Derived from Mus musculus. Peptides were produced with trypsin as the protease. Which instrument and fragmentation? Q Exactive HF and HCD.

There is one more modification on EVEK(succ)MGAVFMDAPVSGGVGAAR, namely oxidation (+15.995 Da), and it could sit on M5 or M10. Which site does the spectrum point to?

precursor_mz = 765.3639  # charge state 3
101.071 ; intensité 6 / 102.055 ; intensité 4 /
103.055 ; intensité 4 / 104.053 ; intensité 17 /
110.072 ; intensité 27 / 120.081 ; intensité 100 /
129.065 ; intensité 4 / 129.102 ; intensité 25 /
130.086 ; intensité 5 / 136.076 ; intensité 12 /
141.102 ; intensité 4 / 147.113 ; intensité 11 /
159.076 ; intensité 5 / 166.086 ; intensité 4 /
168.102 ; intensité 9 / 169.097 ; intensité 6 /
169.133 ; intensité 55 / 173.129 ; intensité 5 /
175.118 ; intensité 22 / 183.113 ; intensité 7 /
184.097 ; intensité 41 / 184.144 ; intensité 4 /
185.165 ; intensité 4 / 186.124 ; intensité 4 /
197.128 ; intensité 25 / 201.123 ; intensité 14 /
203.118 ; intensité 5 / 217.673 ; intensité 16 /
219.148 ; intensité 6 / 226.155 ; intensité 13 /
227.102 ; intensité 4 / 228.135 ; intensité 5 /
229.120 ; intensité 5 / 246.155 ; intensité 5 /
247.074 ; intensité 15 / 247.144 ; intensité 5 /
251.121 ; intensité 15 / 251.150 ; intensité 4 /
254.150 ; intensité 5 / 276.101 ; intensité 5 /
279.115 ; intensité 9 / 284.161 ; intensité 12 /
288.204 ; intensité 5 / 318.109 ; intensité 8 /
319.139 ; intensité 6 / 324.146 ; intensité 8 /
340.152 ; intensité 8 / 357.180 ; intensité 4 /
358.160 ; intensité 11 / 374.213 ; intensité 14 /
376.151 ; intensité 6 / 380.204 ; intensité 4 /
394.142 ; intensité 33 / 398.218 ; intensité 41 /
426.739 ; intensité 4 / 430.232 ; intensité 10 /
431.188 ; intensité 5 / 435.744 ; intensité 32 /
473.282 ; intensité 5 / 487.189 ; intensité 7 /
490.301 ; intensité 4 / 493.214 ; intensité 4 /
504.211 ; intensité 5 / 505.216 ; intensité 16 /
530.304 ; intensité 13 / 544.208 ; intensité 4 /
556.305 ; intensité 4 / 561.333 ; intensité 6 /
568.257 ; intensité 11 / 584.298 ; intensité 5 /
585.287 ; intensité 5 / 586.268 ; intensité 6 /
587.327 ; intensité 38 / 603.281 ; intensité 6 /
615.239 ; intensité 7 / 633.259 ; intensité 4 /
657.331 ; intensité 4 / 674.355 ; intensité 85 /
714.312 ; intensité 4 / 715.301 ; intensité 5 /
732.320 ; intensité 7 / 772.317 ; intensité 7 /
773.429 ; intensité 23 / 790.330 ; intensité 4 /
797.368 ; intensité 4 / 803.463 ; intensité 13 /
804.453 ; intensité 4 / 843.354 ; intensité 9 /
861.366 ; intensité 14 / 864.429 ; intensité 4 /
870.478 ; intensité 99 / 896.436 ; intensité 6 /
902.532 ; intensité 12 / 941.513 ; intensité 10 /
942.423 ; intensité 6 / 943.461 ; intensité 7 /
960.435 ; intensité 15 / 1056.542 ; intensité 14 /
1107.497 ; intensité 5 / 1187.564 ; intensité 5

Modification site M5, peptide EVEK(succ)M(ox)GAVFMDAPVSGGVGAAR. Agreement with b7++ at 431.188, b7 at 861.366 and y13 at 1187.564 is found for M5 but not for M10.

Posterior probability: 0.99
Interpreted peaks: 175.118 -> y1; 246.155 -> y2; 374.213 -> y4; 473.282 -> y5; 530.304 -> y6; 587.327 -> y7; 674.355 -> y8; 773.429 -> y9; 870.478 -> y10; 435.744 -> y10++; 941.513 -> y11; 1056.542 -> y12; 1187.564 -> y13; 229.120 -> b2; 358.160 -> b3; 586.268 -> b4; 790.330 -> b6; 861.366 -> b7; 431.188 -> b7++; 960.435 -> b8; 1107.497 -> b9; 657.331 -> y8-NH3; 426.739 -> y10-H2O++; 585.287 -> y13-H2O++; 340.152 -> b3-H2O; 568.257 -> b4-H2O; 715.301 -> b5-H2O; 772.317 -> b6-H2O; 797.368 -> b7-CH4SO; 843.354 -> b7-H2O; 896.436 -> b8-CH4SO; 942.423 -> b8-H2O; 102.055 -> a1; 201.123 -> a2; 101.071 -> int. GA-CO; 129.065 -> int. GA; 141.102 -> int. AP-CO; 169.097 -> int. AP; 169.133 -> int. PV-CO; 197.128 -> int. PV; 219.148 -> int. VF-CO; 228.135 -> int. GAV; 247.074 -> int. MD; 247.144 -> int. VF; 251.121 -> int. FM-CO; 276.101 -> int. M(ox)GA; 279.115 -> int. FM; 284.161 -> int. PVS; 318.109 -> int. MDA; 376.151 -> int. K(succ)M(ox); 394.142 -> int. FMD; 493.214 -> int. VFMD; 504.211 -> int. K(succ)M(ox)GA; 104.053 -> immonium M; 120.081 -> immonium F